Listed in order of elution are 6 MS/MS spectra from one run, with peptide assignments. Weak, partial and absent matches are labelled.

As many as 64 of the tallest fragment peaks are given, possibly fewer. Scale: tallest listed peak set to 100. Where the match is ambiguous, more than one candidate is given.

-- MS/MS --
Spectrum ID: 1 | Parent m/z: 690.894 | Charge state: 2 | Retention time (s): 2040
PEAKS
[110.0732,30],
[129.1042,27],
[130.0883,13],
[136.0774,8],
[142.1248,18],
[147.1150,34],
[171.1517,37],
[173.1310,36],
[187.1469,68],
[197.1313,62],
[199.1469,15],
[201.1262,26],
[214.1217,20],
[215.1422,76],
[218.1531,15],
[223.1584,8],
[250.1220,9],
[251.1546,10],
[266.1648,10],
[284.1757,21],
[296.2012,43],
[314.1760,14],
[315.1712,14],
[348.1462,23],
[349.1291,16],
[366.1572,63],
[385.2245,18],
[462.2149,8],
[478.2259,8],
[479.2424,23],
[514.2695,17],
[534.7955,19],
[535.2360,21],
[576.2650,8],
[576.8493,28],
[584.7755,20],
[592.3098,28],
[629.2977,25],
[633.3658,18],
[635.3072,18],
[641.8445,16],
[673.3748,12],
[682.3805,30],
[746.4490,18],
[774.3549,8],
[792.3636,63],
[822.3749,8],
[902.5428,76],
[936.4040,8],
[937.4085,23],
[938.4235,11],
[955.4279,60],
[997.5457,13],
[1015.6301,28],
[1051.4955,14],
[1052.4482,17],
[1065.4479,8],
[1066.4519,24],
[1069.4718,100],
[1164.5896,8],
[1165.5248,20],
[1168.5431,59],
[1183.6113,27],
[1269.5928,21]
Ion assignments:
902.5428  y10
366.1572  b3
147.1150  y1
110.0732  imm. H
682.3805  precursor-NH3++
1015.6301  y11
576.8493  y12++
129.1042  y1-H2O
348.1462  b3-H2O
479.2424  b4
746.4490  y8
633.3658  y7
349.1291  b3-NH3
130.0883  y1-NH3
462.2149  b4-NH3
Proposed peptides:
#1 NNHIGVIGTAGTVK (prob. 0.90)
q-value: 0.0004
Likely also present: ITVNYYDETHK, 2+, precursor 691.84. Ions: b2 215.1422, y2 284.1757, y3 385.2245, y4 514.2695, y5 629.2977, y6 792.3636, y7 955.4279, y8 1069.4718, y9 1168.5431, y10 1269.5928

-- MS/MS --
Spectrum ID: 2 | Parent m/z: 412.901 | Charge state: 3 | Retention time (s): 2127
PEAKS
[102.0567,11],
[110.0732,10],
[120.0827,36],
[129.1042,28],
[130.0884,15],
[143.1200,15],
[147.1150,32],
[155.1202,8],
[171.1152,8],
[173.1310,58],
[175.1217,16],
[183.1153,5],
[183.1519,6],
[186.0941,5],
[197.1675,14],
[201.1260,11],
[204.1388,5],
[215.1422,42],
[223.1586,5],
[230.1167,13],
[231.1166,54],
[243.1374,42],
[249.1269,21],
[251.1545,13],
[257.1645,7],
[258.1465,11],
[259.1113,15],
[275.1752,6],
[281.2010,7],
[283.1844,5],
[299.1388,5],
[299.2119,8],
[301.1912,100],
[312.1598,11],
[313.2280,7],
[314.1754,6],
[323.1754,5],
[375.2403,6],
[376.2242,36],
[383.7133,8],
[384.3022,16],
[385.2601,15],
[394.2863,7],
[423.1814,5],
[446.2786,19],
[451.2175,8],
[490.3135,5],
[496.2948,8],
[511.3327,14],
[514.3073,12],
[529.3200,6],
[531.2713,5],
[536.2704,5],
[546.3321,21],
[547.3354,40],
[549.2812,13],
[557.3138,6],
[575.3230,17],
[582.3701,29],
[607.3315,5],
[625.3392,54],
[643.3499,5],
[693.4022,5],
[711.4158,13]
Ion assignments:
446.2786  y4
575.3230  y5
175.1217  y1
251.1545  b2
549.2812  b5
102.0567  imm. E
110.0732  imm. H
257.1645  y2-NH3
557.3138  y5-H2O
375.2403  y3
223.1586  a2
531.2713  b5-H2O
323.1754  b6-NH3++
Proposed peptides:
#1 HLPSNIEATVR (prob. 0.90)
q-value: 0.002

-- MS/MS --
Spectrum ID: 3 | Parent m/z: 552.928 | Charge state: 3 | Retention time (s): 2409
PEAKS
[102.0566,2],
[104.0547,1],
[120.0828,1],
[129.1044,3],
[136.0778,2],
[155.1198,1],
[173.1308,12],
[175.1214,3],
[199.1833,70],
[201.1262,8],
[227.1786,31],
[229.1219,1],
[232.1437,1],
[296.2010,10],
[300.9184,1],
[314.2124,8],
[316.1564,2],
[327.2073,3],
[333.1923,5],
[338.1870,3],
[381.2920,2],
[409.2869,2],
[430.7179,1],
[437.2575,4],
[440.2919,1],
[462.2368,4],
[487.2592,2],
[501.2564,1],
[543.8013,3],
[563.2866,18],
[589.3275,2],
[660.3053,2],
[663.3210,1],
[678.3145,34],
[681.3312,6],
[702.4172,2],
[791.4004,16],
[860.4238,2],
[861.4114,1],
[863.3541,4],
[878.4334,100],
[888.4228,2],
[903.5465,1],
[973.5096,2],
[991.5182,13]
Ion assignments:
681.3312  y5
863.3541  b7
437.2575  y3
338.1870  y2
175.1214  y1
102.0566  imm. E
136.0778  imm. Y
104.0547  imm. M
663.3210  y5-H2O
Proposed peptides:
#1 MKTEEEDLEDVYR (prob. 0.90)
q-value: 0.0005
Likely also present: ILSIDTETGR, 2+, precursor 552.81. Ions: b2 227.1786, y2 232.1437, b3 314.2124, y3 333.1923, y4 462.2368, y5 563.2866, y6 678.3145, y7 791.4004, y8 878.4334, y9 991.5182

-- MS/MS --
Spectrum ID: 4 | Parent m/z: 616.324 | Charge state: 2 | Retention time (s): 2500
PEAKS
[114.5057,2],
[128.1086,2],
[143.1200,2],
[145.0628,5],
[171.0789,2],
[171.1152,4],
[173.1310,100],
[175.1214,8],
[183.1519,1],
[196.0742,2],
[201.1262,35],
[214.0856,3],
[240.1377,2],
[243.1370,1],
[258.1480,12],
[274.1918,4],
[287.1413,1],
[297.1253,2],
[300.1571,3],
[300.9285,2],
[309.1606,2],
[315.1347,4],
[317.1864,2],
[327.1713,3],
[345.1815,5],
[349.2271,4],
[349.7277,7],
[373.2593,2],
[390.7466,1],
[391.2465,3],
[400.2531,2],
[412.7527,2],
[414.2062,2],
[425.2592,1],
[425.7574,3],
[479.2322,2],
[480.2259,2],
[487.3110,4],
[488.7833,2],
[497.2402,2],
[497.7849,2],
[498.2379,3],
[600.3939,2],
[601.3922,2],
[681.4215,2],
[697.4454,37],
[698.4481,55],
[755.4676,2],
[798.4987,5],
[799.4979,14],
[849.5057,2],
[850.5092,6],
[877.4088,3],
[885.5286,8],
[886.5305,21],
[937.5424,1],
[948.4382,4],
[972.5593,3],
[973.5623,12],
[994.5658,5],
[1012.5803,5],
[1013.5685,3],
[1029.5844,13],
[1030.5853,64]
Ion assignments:
171.1152  b2
948.4382  y8
877.4088  y7
143.1200  a2
Proposed peptides:
#1 LGLASTESYYK (prob. 0.60)

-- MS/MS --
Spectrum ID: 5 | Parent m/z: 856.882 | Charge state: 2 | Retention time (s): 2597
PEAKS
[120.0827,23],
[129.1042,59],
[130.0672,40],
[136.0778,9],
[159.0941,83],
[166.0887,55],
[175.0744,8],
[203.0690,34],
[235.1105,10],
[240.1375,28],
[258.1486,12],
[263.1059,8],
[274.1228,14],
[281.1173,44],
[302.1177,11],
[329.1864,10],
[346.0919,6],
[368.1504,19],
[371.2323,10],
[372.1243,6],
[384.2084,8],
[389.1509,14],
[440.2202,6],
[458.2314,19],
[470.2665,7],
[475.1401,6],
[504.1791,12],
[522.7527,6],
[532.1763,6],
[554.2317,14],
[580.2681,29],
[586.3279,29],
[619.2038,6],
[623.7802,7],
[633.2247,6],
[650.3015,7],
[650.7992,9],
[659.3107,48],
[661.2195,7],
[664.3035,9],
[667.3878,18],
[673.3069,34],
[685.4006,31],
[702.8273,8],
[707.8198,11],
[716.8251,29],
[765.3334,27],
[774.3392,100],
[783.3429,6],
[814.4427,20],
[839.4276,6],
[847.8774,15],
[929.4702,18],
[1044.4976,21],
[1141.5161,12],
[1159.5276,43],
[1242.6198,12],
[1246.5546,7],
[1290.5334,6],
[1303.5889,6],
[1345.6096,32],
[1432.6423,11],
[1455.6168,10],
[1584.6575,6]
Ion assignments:
774.3392  b13++
159.0941  imm. W
166.0887  y1
281.1173  y2
1159.5276  b10
673.3069  b11++
203.0690  internal-SD
1345.6096  b11
685.4006  b6
580.2681  b10++
586.3279  b5
716.8251  b12++
240.1375  b2-H2O
765.3334  b13-H2O++
120.0827  imm. F
1044.4976  b9
814.4427  b7
458.2314  b4
368.1504  y3
929.4702  b8
667.3878  b6-H2O
847.8774  precursor-H2O++
389.1509  internal-DWS
554.2317  y4
274.1228  internal-WS
1141.5161  b10-H2O
258.1486  b2
504.1791  internal-DDWS
302.1177  internal-DW
707.8198  b12-H2O++
1432.6423  b12
329.1864  b3
1455.6168  y12
664.3035  b11-H2O++
263.1059  y2-H2O
175.0744  internal-SD-CO
440.2202  b4-H2O
346.0919  internal-DDD
1584.6575  y13
532.1763  internal-DDDW
522.7527  b9++
475.1401  internal-EDDD
Proposed peptides:
#1 KEAEKVEDDDWSDF (prob. 0.99)
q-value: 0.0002

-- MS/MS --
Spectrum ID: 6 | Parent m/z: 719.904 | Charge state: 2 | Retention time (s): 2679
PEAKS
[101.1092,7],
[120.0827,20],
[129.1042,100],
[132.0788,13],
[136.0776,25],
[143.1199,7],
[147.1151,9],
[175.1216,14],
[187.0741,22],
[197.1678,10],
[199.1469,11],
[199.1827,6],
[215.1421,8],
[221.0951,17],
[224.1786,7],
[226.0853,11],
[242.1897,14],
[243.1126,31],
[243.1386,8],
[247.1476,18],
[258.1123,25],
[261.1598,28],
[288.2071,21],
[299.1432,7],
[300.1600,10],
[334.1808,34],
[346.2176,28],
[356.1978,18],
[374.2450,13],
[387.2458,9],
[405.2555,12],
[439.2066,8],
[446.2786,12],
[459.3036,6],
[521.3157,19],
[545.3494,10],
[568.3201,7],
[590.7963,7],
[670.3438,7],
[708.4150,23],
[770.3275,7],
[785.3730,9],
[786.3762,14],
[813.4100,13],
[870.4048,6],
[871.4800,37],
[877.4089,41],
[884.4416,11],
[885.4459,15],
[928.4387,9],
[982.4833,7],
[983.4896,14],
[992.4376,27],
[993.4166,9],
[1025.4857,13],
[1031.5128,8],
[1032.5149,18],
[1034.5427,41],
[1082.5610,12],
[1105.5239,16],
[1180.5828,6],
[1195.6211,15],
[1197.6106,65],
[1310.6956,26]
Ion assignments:
1197.6106  y9
1034.5427  y8
871.4800  y7
1310.6956  y10
136.0776  imm. Y
708.4150  y6
175.1216  y1
242.1897  b2
446.2786  y4
405.2555  b3
545.3494  y5
387.2458  b3-H2O
101.1092  a1
224.1786  b2-H2O
568.3201  b4
590.7963  y9-NH3++
1180.5828  y9-NH3
Proposed peptides:
#1 KLYYYYVGITR (prob. 0.99)
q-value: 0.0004

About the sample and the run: Sample conditions: material: bacterial cells; medium: meat simulation medium; time: exponential growth phase. The protein sample was treated with trypsin for digestion. Spectra were acquired by HCD fragmentation; the instrument was Q Exactive HF-X.